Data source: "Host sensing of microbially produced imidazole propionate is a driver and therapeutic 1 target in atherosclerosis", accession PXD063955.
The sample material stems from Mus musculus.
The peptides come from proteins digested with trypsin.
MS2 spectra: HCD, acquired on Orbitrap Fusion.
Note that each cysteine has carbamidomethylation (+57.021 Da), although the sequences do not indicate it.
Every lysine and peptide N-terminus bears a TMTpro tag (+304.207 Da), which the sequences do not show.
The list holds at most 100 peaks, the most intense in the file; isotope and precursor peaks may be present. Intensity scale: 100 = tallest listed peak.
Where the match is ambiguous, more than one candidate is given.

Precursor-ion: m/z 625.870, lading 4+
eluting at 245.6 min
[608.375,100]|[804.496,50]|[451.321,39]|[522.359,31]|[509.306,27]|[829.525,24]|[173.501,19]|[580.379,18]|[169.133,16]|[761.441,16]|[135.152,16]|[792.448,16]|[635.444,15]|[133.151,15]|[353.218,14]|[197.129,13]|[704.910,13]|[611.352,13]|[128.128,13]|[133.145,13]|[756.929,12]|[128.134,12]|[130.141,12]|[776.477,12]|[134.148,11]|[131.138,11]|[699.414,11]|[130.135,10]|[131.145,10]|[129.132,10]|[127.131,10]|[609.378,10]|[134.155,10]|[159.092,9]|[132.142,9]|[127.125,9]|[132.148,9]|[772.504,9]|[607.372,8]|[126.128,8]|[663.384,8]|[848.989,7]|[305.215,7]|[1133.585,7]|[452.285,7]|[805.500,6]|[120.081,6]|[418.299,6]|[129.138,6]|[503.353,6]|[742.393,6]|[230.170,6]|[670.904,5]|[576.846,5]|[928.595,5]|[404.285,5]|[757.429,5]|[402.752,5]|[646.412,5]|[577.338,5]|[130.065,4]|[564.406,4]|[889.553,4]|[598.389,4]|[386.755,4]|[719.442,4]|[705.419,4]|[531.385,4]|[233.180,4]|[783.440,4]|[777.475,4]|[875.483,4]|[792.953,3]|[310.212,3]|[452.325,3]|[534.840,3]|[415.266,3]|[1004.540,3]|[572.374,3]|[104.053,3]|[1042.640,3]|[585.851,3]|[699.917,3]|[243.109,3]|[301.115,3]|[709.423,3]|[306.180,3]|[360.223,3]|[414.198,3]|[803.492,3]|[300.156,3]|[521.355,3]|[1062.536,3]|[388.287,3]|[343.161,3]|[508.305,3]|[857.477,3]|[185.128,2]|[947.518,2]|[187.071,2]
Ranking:
- FGVPVIADGGIQNVGHIAK - firm
Formula: C102[13C]14H188N26[15N]4O30
Calculated mass: 2499.4459 Da
Cleavages seen: 16 of 18
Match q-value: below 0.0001
Source protein: Inosine-5'-monophosphate dehydrogenase 2 (Impdh2, P24547)
Observed mass: 2499.451 Da
Fragment ions:
- y1, 451.321
- y2, 522.359
- y3, 635.444
- y4, 772.504
- y4^2, 386.755
- y5, 829.525
- y5^2, 415.266
- y6, 928.595
- y7, 1042.640
- y8^2, 585.851
- y10^2, 670.904
- y11^2, 699.414
- y12^2, 756.929
- y13^2, 792.448
- y14^2, 848.989
- b1, 452.285
- b2, 509.306
- b3, 608.375
- b5, 804.496
- y8-17^2, 577.338
- y13-18^2, 783.440
- a3, 580.379
- int(VP-28), 169.133
- int(IA), 185.128
- int(AD), 187.071
- int(VP), 197.129
- int(QN), 243.109
- int(IAD), 300.156
- int(ADGG), 301.115
- int(PVI), 310.212
- int(DGGI), 343.161
- int(GVPV), 353.218
- immonium F, 120.081
- whole tag, 305.215
- reporter, 126.128
- reporter, 127.125
- reporter, 127.131
- reporter, 128.128
- reporter, 128.134
- reporter, 129.132
- reporter, 129.138
- reporter, 130.135
- reporter, 130.141
- reporter, 131.138
- reporter, 131.145
- reporter, 132.142
- reporter, 132.148
- reporter, 133.145
- reporter, 133.151
- reporter, 134.148
- reporter, 134.155
- reporter, 135.152
- y1 13C, 452.325
- b3 13C, 609.378
- y11^2 13C, 699.917
- y12^2 13C, 757.429
- y13^2 13C, 792.953
- b5 13C, 805.500